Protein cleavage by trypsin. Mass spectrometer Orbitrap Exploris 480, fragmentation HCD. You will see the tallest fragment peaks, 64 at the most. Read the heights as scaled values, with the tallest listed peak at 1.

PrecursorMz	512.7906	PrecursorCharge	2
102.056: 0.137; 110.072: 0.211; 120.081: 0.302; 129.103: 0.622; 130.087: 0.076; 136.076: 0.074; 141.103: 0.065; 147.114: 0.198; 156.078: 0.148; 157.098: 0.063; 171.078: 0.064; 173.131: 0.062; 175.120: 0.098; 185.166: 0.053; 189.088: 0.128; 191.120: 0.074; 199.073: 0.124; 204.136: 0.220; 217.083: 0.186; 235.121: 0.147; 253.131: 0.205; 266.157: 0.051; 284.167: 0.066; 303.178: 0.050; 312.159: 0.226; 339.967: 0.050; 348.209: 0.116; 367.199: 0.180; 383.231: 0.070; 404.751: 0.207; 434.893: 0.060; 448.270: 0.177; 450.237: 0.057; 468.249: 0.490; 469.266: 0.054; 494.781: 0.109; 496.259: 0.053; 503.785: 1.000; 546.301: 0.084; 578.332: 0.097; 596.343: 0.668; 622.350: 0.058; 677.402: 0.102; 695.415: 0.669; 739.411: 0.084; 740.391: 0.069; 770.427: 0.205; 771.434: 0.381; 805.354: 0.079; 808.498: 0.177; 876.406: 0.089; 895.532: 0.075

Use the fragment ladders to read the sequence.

Precursor: m/z 512.7906; charge: 2+; neutral mass: 1023.567 Da.

Series: y; read from: C-terminus; start: water plus a proton (19.018):
y1 147.114: +128.096 = K
y2 204.136: +57.022 = G
y3 367.199: +163.063 = Y
y4 468.249: +101.050 = T
y5 596.343: +128.094 = K
y6 695.415: +99.072 = V
y7 808.498: +113.083 = L/I
y8 895.532: +87.034 = S
From the final y ion to the full peptide (MH+): 129.04 = E

The peptide in the match is ESIVKTYGK, at 1023.560 Da by calculation. These steps cannot tell L from I.

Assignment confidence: 99%
Ion assignments:
147.114,y1+
204.136,y2+
367.199,y3+
468.249,y4+
596.343,y5+
695.415,y6+
348.209,y6++
808.498,y7+
404.751,y7++
895.532,y8+
448.270,y8++
217.083,b2+
129.103,y1-H2O+
130.087,y1-NH3+
450.237,y4-H2O+
578.332,y5-H2O+
677.402,y6-H2O+
199.073,b2-H2O+
312.159,b3-H2O+
102.056,a1+
189.088,a2+
503.785,parent-H2O++
136.076,immonium Y